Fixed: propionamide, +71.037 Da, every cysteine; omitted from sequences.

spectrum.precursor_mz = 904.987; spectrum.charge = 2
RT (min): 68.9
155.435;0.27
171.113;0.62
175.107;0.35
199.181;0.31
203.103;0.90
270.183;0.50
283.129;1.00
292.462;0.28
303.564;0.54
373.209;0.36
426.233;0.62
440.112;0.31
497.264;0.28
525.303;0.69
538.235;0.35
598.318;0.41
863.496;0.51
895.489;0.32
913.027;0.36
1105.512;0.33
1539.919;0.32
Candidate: AVVSSVATGSSPGVILTTY, probable
Elemental formula: C80H133N19O28
Theoretical neutral mass: 1807.9567 Da
Measured neutral mass: 1807.959 Da
Cleavage: one end was not made by the enzyme
Fragment ions:
283.13	y(2)
203.10	int(TT)
525.30	b(6)-H2O
426.23	b(5)-H2O
171.11	b(2)
863.50	y(8)
270.18	b(3)
373.21	int(VVSS)
175.11	int(TT-CO)
497.26	y(4)

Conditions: Sample: Bos taurus. Recorded for this sample: strain: German Holstein; material: kidney cortex and medulla; medium: total mixed ration, 15% crude protein. Digestion enzyme: trypsin. Instrument = Q Exactive HF.